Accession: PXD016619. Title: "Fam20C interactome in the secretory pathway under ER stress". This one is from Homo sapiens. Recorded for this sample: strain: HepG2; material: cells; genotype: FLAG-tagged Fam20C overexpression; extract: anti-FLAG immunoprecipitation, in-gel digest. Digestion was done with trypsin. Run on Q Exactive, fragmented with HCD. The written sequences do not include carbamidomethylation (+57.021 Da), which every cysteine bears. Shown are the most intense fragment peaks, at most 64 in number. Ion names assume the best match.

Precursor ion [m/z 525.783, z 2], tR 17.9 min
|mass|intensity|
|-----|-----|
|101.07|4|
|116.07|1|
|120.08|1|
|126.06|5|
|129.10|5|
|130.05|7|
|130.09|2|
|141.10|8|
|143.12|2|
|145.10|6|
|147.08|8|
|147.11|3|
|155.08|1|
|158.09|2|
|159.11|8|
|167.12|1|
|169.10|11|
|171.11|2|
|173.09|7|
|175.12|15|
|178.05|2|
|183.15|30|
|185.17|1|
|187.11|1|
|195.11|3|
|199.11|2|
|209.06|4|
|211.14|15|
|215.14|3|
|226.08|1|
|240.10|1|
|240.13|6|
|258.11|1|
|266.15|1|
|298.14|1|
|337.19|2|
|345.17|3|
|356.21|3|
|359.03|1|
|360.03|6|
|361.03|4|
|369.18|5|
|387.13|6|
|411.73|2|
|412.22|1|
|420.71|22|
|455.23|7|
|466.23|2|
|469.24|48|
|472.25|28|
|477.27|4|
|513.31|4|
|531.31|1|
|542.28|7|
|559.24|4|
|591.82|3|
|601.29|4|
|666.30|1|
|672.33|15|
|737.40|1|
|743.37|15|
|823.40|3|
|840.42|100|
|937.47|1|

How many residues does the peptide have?
10 residues in total.

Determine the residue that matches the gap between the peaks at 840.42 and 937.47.
Gap: 97.05 | Match: proline (P) | Residue mass: 97.05

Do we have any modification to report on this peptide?
None.

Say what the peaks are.
175.12  y1 +R
472.25  y4 +PAE
601.29  y5 +E
672.33  y6 +A
743.37  y7 +A
840.42  y8 +P
420.71  y8^2+
937.47  y9 +P
469.24  y9^2+
211.14  b2 +LP
158.09  y1-17
455.23  y4-17
183.15  a2
141.10  internal PA-28
167.12  internal PP-28
169.10  internal PA
195.11  internal PP
240.13  internal PAA
266.15  internal PPA
298.14  internal AEP
337.19  internal PPAA
369.18  internal PAAE
466.23  internal PPAAE

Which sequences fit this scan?
LPPAAEPAER (confidence 0.99)

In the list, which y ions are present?
y1, y4, y5, y6, y7, y8 and y9.

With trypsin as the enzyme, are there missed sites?
No, none.

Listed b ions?
b2.